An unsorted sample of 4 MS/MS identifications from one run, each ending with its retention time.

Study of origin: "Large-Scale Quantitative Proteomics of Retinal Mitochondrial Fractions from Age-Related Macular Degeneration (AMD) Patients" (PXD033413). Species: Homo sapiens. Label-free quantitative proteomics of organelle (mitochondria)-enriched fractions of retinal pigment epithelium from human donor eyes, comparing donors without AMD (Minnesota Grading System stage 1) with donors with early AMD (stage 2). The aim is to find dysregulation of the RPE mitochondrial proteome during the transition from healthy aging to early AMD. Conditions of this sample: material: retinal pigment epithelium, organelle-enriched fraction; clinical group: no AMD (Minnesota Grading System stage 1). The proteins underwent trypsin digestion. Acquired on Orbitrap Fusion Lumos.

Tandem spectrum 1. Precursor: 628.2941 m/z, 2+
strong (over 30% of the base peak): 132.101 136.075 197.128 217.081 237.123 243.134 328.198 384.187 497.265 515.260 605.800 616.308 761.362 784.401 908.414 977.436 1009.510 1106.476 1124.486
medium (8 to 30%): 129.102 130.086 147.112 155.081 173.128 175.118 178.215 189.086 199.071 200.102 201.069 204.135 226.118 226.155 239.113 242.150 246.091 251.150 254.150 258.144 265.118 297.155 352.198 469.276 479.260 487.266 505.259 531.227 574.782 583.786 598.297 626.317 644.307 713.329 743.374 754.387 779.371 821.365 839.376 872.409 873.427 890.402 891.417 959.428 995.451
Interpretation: TYLHTYESEI, 0.99
Marked peaks:
| m/z | ion |
|---|---|
| 132.101 | y_1 |
| 136.075 | imm Y |
| 189.086 | internal ES-CO |
| 199.071 | internal ES-H2O |
| 217.081 | internal ES |
| 237.123 | a_2 |
| 239.113 | internal HT |
| 243.134 | y_2-H2O |
| 251.150 | internal LH |
| 265.118 | b_2 |
| 352.198 | internal LHT |
| 487.266 | a_4 |
| 515.260 | b_4 |
| 598.297 | b_5-H2O |
| 616.308 | b_5 |
| 761.362 | b_6-H2O |
| 779.371 | b_6 |
| 890.402 | b_7-H2O |
| 908.414 | b_7 |
| 977.436 | b_8-H2O |
| 995.451 | b_8 |
| 1106.476 | b_9-H2O |
| 1124.486 | b_9 |
Retention time: 57.9 min

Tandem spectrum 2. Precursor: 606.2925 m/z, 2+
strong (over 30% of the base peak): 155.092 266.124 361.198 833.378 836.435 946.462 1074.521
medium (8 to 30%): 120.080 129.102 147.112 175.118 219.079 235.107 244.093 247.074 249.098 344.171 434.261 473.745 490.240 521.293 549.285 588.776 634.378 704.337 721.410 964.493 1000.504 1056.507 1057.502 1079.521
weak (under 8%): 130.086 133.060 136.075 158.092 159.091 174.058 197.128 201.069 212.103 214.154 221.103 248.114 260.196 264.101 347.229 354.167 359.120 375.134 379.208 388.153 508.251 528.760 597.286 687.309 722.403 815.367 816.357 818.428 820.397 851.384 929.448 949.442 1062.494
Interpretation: HQLEVDEWR, 0.99
Marked peaks:
| m/z | ion |
|---|---|
| 158.092 | y_1-NH3 |
| 159.091 | imm W |
| 175.118 | y_1 |
| 248.114 | b_2-H2O |
| 249.098 | b_2-NH3 |
| 266.124 | b_2 |
| 344.171 | y_2-NH3 |
| 361.198 | y_2 |
| 379.208 | b_3 |
| 490.240 | y_3 |
| 508.251 | b_4 |
| 528.760 | y_8-H2O^2+ |
| 597.286 | precursor-H2O^2+ |
| 687.309 | y_5-NH3 |
| 704.337 | y_5 |
| 815.367 | y_6-H2O |
| 816.357 | y_6-NH3 |
| 833.378 | y_6 |
| 851.384 | b_7 |
| 946.462 | y_7 |
| 1056.507 | y_8-H2O |
| 1057.502 | y_8-NH3 |
| 1074.521 | y_8 |
Probable co-eluting peptide: MDQDSLSSSLK (2+), giving y_1 147.112, b_2 247.074, y_2 260.196, y_3 347.229, b_3 375.134, y_4 434.261, y_5 521.293, y_6 634.378, y_7 721.410, y_8 836.435, y_9 964.493, y_10 1079.521
Retention time: 39.1 min

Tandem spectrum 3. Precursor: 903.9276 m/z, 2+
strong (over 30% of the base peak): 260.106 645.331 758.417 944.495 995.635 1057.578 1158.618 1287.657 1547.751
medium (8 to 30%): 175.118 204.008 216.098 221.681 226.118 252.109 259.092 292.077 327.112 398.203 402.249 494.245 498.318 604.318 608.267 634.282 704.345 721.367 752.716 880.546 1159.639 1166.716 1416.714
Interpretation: VC(cam)MEETLWLQDNIR, 0.99
Marked peaks:
| m/z | ion |
|---|---|
| 175.118 | y_1 |
| 259.092 | internal EE |
| 260.106 | b_2 |
| 292.077 | internal C(cam)M |
| 402.249 | y_3 |
| 645.331 | y_5 |
| 758.417 | y_6 |
| 944.495 | y_7 |
| 1057.578 | y_8 |
| 1158.618 | y_9 |
| 1287.657 | y_10 |
| 1416.714 | y_11 |
| 1547.751 | y_12 |
Retention time: 106.5 min

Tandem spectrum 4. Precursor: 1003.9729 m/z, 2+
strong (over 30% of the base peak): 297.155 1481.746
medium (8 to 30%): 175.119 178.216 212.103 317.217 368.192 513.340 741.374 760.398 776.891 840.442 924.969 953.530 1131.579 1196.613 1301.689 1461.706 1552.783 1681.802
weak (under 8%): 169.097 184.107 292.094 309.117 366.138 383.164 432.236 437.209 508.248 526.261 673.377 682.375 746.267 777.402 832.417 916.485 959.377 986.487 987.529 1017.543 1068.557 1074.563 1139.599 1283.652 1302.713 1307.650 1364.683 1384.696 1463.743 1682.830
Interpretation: NPNGYC(cam)GLGGTGVSC(cam)PVGIK, 0.99
Marked peaks:
| m/z | ion |
|---|---|
| 184.107 | a_2 |
| 212.103 | b_2 |
| 309.117 | b_3-NH3 |
| 317.217 | y_3 |
| 366.138 | b_4-NH3 |
| 383.164 | b_4 |
| 513.340 | y_5 |
| 673.377 | y_6 |
| 746.267 | b_7-NH3 |
| 760.398 | y_7 |
| 916.485 | y_9 |
| 1017.543 | y_10 |
| 1074.563 | y_11 |
| 1131.579 | y_12 |
| 1283.652 | y_14-H2O |
| 1301.689 | y_14 |
| 1461.706 | y_15 |
| 1681.802 | y_17 |
Probable co-eluting peptide: SAPAQAPTSGADLSAHLWAR (2+), giving y_1 175.119, y_3 432.236, b_6 526.261, y_5 682.375, y_7 840.442, y_8 953.530, y_9 1068.557, y_10 1139.599, y_11 1196.613, y_13 1384.696, y_14 1481.746, y_15 1552.783
Retention time: 65.7 min